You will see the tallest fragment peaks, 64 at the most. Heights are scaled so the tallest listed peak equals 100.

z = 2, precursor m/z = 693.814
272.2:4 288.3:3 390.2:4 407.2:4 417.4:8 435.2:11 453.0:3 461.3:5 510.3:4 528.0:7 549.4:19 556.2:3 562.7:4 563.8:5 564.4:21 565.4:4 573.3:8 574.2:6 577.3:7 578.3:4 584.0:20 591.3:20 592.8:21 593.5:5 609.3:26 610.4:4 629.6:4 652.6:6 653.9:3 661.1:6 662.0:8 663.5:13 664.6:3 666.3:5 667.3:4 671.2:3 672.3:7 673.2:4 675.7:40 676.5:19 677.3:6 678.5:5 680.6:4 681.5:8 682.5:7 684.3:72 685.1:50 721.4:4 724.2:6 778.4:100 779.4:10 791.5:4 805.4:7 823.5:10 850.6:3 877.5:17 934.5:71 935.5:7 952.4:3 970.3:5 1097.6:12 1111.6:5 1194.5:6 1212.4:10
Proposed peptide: DSSYGVDVM[+15.9949]ELR (high, 99%)
PTMs: oxidation on M9
Elemental formula: C57H91N15O23S
Intensity explained: 56%
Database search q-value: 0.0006
Precursor neutral mass: 1385.613 Da
Order taken from the database: D1-S2
Peak annotations:
m/z 272.2: b3-H2O+
m/z 288.3: y2+
m/z 417.4: y3+
m/z 435.2: b4-H2O+
m/z 510.3: b5+
m/z 549.4: y9++
m/z 564.4: y4+
m/z 565.4: y4+ 13C
m/z 584.0: y10-H2O++
m/z 591.3: b6-H2O+
m/z 592.8: y10++
m/z 609.3: b6+
m/z 610.4: b6+ 13C
m/z 663.5: y5+
m/z 664.6: y5+ 13C
m/z 778.4: y6+
m/z 779.4: y6+ 13C
m/z 805.4: b8-H2O+
m/z 823.5: b8+
m/z 877.5: y7+
m/z 934.5: y8+
m/z 935.5: y8+ 13C
m/z 952.4: b9-H2O+
m/z 970.3: b9+
m/z 1097.6: y9+
m/z 1194.5: b11-H2O+
m/z 1212.4: b11+

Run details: Source organism: Magallana gigas. Conditions of this sample: material: gill mitochondria. Proteins were cut into peptides with trypsin. Peptide fragmentation: CID. The fragment scans are low resolution (about ±0.5 m/z).